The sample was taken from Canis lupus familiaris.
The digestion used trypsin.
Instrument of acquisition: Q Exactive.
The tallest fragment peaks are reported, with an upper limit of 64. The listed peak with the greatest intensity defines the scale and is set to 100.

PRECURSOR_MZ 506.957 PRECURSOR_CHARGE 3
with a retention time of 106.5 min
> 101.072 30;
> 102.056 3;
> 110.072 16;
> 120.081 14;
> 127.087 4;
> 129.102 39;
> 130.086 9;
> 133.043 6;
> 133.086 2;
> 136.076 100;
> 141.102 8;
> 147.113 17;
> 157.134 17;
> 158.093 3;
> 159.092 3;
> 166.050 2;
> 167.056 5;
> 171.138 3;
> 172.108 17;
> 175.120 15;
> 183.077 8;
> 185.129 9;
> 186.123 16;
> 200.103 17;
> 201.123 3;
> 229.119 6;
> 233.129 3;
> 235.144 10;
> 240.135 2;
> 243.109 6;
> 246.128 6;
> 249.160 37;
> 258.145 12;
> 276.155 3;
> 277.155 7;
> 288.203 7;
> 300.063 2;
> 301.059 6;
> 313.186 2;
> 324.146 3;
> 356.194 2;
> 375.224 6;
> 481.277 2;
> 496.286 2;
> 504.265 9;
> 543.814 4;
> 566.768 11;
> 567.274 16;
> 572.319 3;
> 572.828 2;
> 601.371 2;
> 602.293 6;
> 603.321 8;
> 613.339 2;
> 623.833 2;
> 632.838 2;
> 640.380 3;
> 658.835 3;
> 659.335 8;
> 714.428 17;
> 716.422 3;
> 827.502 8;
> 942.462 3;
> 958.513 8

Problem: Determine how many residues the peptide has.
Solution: The peptide is 13 residues long.

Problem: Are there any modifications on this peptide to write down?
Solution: Nope.

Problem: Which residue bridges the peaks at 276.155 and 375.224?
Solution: Gap of 99.069 observed, consistent with residue mass 99.068 for valine (V).

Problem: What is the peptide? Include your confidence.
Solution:
#1 LYVGKNQLVEVEK: very strong

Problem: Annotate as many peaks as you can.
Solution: imm Q = 101.07; imm E = 102.06; y1-H2O = 129.10; y1-NH3 = 130.09; imm Y = 136.08; y1 = 147.11; a2 = 249.16; y2-H2O = 258.15; y2 = 276.16; b2 = 277.16; internal NQL = 356.19; y3 = 375.22; y4 = 504.27; y9++ = 543.81; y10++ = 572.32; b10++ = 572.83; b11-H2O++ = 613.34; y6 = 716.42; y8 = 958.51

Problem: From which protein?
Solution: Haptoglobin (HP, P19006), residues 146 to 158 (shared; other genes: 2).

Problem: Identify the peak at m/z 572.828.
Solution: That peak, m/z 572.828, is b10++: the first 10 residues (LYVGKNQLVE), charge 2+.

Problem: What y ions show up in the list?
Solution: y1, y2, y3, y4, y6, y8, y9 and y10.

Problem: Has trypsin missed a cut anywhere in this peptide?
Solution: 1, C-terminal to K5.